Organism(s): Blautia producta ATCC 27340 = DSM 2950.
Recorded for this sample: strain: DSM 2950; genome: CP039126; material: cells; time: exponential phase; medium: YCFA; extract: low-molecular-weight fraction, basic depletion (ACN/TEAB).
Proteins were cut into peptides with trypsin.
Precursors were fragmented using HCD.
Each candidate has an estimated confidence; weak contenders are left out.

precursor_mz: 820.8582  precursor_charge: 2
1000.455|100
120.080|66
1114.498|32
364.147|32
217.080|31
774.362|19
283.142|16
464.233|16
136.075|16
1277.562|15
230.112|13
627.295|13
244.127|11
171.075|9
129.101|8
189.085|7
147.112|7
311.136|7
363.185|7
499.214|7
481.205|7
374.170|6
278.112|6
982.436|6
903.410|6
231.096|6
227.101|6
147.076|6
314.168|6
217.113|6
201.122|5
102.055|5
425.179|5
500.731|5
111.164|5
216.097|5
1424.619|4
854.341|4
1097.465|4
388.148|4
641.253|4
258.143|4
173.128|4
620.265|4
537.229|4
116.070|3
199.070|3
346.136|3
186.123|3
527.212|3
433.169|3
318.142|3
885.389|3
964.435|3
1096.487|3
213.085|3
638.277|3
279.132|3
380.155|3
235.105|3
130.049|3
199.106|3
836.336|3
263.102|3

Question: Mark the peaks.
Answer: 102.055 (imm E), 120.080 (imm F), 129.101 (y1-H2O), 136.075 (imm Y), 147.112 (y1), 189.085 (a2), 199.070 (b2-H2O), 199.106 (int PE-CO), 217.080 (b2), 227.101 (int PE), 235.105 (int DF-CO), 258.143 (y2-H2O), 263.102 (int DF), 278.112 (int YN), 283.142 (int FY-CO), 311.136 (int FY), 346.136 (b3-H2O), 363.185 (y3), 364.147 (b3), 374.170 (int PEF), 425.179 (int FYN), 464.233 (y4), 499.214 (a4), 500.731 (y8 2+), 527.212 (b4), 537.229 (int PEFY), 627.295 (y5), 638.277 (int PEFYT), 641.253 (b5), 774.362 (y6), 885.389 (y7-H2O), 903.410 (y7), 1000.455 (y8), 1096.487 (y9-H2O), 1097.465 (y9-NH3), 1114.498 (y9), 1277.562 (y10), 1424.619 (y11)

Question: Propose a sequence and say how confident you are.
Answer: TDFYNPEFYTSEK
Assignment confidence: confident

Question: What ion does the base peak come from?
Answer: Peak m/z 1000.455 -> y8: the last 8 residues (PEFYTSEK), charge 1+.

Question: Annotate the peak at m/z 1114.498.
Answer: It is y9 at m/z 1114.498: the last 9 residues (NPEFYTSEK), charge 1+.

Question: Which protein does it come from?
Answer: ABC transporter substrate-binding protein (GXM18_23320, A0ABX6JDH6), residues 465 to 477.

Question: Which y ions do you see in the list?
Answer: y1, y3, y4, y5, y6, y7, y8, y9, y10 and y11.